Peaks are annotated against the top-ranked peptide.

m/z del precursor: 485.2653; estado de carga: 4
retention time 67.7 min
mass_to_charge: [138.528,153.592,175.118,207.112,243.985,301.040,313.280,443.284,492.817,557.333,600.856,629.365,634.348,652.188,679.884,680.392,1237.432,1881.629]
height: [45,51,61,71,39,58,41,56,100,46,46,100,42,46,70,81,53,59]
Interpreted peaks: 175.118 = y1 +R, 443.284 = y7^2, 492.817 = y8^2 +V, 557.333 = y9^2 +E, 600.856 = y10^2 +S, 629.365 = y11^2 +G, 679.884 = y12^2 +T, 680.392 = y12^2 isotope
Interpretation: TPSFFTGSEVIKEAIRR
Certainty: 90%
Theoretical neutral mass: 1937.0371 Da; Intensity explained: 53%; Bonds covered: 7 of 16; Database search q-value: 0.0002; Source protein: Pyruvate:ferredoxin oxidoreductase alpha subunit (porA, A0A0K2G8Q9); Location: 31-47; Neutral mass: 1937.032 Da; Order not fixed by the main ion series: T1-F5, I11-R16

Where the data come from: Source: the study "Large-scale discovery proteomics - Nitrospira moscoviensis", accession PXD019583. The sample is from Nitrospira moscoviensis. Sample details: run type: fraction series; strain: M-1; genome: NZ_CP011801.1; material: cells; medium: NOB mineral salts medium with nitrite; setting: membrane bioreactor, steady state; extract: soluble protein fraction, high pH reversed-phase fractionated; fraction: high pH fraction 7. The sample was digested using trypsin. Mass spectrometer: Q Exactive.